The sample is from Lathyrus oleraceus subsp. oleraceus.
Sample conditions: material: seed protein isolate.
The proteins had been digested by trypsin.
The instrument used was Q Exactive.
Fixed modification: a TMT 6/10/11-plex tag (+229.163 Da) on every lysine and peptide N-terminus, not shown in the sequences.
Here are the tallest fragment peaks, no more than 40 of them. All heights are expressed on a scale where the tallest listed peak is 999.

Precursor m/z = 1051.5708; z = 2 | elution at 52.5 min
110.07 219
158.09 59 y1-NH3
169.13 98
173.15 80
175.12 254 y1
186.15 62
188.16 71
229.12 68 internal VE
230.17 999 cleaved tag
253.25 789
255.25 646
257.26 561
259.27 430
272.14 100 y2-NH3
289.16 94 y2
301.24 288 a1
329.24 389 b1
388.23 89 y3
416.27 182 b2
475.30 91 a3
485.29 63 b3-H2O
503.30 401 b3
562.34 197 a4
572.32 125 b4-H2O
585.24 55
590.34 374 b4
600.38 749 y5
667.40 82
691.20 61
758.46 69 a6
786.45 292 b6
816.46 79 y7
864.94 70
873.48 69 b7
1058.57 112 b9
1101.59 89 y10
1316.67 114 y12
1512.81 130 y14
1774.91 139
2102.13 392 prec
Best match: VSSSPVSQGVETDIVVNR
Reliability: very high
PTMs: only the fixed ones | Elemental formula: C86[13C]4H153N24[15N]O32 | Calculated monoisotopic mass: 2101.1218 Da | Mass error: +2.5 ppm | Intensity explained: 64% | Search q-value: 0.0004 | Organism: Pisum sativum | Measured neutral mass: 2101.127 Da